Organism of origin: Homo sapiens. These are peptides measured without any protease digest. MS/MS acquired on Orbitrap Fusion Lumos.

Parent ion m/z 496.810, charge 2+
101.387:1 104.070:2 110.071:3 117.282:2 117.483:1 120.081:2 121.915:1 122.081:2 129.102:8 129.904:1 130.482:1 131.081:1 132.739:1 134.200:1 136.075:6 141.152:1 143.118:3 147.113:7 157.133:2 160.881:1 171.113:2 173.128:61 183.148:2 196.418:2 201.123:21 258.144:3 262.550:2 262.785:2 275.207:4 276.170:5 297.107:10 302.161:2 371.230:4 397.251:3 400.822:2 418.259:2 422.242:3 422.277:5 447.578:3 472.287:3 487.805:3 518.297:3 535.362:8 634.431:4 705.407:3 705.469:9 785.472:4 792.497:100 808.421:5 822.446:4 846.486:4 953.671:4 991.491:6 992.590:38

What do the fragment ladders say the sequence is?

The precursor's neutral mass is 991.605 Da, given m/z 496.810 and charge 2+.

y ions in order from the C-terminus, measured from water plus a proton (19.018):
y1 147.113: +128.095 = K
y2 275.207: +128.094 = K
y3 422.277: +147.070 = F
y4 535.362: +113.085 = L/I
y5 634.431: +99.069 = V
y6 705.469: +71.038 = A
y7 792.497: +87.028 = S
Remaining mass between the last y ion and MH+: 200.12 = maybe L/I + S, or T + V; order not shown

So far the sequence reads [200.12]SAVLFKK, with masses in place of the unread parts. Read L as L or I.

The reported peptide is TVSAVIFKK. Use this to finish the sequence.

TV weighs 200.116, for the gap of 200.12.
Whole peptide: calculated 991.607 Da, measured 991.605.

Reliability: secure, 99%
Explained peaks: F immonium = 120.081, y1-18 = 129.102, AV-28 internal = 143.118, y1 = 147.113, AV internal = 171.113, a2 = 173.128, b2 = 201.123, VSA internal = 258.144, y2 = 275.207, FK internal = 276.170, SAVI internal = 371.230, y3 = 422.277, prec-18^2 = 487.805, y4 = 535.362, y5 = 634.431, y6 = 705.469, y7 = 792.497